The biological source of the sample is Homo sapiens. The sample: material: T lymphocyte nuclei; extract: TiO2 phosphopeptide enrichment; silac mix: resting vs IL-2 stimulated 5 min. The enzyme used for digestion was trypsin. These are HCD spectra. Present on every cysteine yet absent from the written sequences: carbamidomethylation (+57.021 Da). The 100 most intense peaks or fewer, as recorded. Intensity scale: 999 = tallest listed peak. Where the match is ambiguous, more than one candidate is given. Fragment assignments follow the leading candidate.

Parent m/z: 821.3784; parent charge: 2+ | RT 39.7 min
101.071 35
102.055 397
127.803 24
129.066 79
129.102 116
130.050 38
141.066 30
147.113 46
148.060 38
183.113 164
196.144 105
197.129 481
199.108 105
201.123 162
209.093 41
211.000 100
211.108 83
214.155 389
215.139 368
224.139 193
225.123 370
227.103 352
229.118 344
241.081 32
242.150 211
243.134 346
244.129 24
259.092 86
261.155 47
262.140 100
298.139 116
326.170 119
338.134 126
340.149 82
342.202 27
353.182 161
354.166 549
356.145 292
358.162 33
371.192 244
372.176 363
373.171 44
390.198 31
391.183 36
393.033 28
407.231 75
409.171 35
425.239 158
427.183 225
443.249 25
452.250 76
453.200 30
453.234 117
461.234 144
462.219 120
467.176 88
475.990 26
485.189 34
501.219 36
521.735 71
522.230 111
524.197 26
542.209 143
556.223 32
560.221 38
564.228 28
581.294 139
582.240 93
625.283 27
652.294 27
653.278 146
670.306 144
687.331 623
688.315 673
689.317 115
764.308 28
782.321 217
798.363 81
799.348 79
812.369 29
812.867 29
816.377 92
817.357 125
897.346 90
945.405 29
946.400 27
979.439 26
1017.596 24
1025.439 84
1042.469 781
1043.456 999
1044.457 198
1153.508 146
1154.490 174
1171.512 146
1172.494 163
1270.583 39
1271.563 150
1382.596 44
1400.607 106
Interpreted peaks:
- 101.071: a1
- 102.055: E immonium
- 129.102: y1-H2O
- 147.113: y1
- 214.155: a2
- 224.139: b2-H2O
- 225.123: b2-NH3
- 242.150: b2
- 244.129: y2-H2O
- 262.140: y2
- 298.139: internal-PEA
- 326.170: internal-VEP
- 338.134: internal-EPE-H2O
- 340.149: internal-EVE-H2O
- 342.202: internal-LEV
- 353.182: b3-H2O
- 354.166: b3-NH3
- 356.145: internal-EPE
- 358.162: internal-EVE
- 371.192: b3
- 373.171: y3-H2O
- 391.183: y3
- 427.183: internal-EPEA
- 452.250: b4-H2O
- 453.200: internal-PEEP
- 453.234: b4-NH3
- 462.219: y4
- 485.189: internal-EPEE
- 522.230: y9 2+
- 542.209: internal-PEAEN(deam)
- 581.294: b5-H2O
- 582.240: internal-PEEPE
- 653.278: internal-PEEPEA
- 670.306: y6-H2O
- 688.315: y6
- 689.317: y6 M+1
- 799.348: y7-H2O
- 812.369: parent-H2O 2+
- 812.867: parent-H2O 2+ M+1
- 817.357: y7
- 1025.439: y9-H2O
- 1043.456: y9
- 1044.457: y9 M+1
- 1154.490: y10-H2O
- 1172.494: y10
- 1271.563: y11
- 1382.596: y12-H2O
- 1400.607: y12
Best candidate: QLEVEPEEPEAEN(deam)K
Confidence: 99%
Monoisotopic mass: 1640.7417 Da
Precursor mass error: +0.3 ppm
Intensity explained: 55%
Species: Homo sapiens